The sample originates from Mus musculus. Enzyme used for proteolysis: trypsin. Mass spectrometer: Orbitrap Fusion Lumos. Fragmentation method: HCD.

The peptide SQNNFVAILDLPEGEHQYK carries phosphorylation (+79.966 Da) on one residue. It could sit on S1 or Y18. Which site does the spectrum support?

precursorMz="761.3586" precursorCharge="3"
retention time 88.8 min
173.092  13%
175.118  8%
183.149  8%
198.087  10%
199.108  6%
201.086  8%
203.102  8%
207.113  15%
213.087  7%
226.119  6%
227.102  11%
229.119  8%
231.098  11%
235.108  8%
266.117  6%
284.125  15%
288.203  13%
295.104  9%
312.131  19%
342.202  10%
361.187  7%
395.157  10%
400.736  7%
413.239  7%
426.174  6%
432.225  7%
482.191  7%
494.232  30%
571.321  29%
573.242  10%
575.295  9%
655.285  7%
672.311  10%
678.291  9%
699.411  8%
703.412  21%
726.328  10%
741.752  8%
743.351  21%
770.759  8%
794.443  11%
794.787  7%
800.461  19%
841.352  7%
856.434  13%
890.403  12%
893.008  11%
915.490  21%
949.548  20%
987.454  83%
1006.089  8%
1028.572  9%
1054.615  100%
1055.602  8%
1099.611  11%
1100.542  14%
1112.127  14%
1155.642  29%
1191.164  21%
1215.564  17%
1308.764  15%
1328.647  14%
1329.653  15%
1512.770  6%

Localized to S1: S(ph)QNNFVAILDLPEGEHQYK. Looking at y8++ at 494.232, y8 at 987.454 and y10 at 1215.564, the match is with S1, not with Y18.

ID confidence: high, 99%
Matched peaks: y4 = 575.295; y7 = 890.403; y8 = 987.454; y8++ = 494.232; y9 = 1100.542; y10 = 1215.564; y11 = 1328.647; y13 = 1512.770; b2-H3PO4 = 198.087; b3-H3PO4 = 312.131; b4-H3PO4 = 426.174; b5-H3PO4 = 573.242; b6-H3PO4 = 672.311; b7-H3PO4 = 743.351; b8-H3PO4 = 856.434; int PEG = 284.125; int ILD = 342.202; int NFV = 361.187; int AILD = 413.239; int NFVA = 432.225; y11 isotope = 1329.653
Probably co-isolated: EATESFASDPILYRPVAVALDTKGPEIR (4+), giving y1 = 175.118; b2 = 201.086; y2 = 288.203; y5 = 571.321; y6 = 699.411; y7 = 800.461; y8 = 915.490; y9 = 1028.572; y10 = 1099.611